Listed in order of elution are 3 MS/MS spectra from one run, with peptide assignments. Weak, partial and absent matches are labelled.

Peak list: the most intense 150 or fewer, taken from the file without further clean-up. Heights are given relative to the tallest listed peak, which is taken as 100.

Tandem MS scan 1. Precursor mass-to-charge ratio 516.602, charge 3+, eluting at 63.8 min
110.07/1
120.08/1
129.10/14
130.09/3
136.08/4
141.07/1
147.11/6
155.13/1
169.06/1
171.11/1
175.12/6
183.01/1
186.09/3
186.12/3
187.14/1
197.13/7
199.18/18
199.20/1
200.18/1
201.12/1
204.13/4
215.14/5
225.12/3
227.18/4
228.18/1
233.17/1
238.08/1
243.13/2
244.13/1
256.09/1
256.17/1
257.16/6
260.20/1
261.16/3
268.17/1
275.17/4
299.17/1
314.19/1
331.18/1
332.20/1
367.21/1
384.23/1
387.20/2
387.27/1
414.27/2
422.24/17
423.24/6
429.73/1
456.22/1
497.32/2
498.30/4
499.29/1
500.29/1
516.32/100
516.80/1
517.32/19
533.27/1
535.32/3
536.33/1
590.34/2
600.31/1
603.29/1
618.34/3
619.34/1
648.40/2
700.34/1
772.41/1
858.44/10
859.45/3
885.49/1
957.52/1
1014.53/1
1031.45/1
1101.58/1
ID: no reliable match

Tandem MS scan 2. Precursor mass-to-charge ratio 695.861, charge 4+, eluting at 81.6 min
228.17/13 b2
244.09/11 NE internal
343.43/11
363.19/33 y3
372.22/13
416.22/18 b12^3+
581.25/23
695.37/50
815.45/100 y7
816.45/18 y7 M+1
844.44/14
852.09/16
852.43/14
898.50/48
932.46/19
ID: KVPGNAHEQVVSFNENSKPEIISEK
ID confidence: 0.60
Also possible: none of these [0.40]

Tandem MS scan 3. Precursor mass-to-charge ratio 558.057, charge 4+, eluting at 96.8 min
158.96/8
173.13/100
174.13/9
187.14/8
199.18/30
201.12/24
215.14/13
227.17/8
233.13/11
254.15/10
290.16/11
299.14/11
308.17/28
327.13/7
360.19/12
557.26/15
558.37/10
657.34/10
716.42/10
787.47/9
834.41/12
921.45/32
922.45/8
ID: unidentified

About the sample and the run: The sample is from Saccharomyces cerevisiae. Sample details: material: whole cell lysate, affinity pulldown eluate; medium: YPD; time: mid-exponential phase. Cleavage enzyme: trypsin. Instrument used: Q Exactive.